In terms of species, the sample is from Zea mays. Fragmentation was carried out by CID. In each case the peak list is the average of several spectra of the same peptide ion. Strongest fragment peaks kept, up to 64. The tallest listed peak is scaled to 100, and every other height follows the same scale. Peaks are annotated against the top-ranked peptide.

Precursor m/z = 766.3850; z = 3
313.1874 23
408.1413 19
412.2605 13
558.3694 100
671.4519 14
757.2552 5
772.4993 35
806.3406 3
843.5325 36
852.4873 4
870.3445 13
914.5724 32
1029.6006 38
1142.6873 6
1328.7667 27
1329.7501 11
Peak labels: 558.3694 y(5), 671.4519 y(6), 772.4993 y(7), 843.5325 y(8), 914.5724 y(9), 1029.6006 y(10), 1142.6873 y(11), 1328.7667 y(13), 852.4873 y(16)(2+), 757.2552 b(6), 870.3445 b(7), 806.3406 b(7)-CH4SO, 313.1874 internal PSK, 408.1413 internal DEY, 412.2605 internal PSKV, 1329.7501 y(13) isotope
Top candidate: AMM[Oxidation]DEYLVGEIDAATIPSKVK (prob. 55%); else AM[Oxidation]MDEYLVGEIDAATIPSKVK (prob. 45%)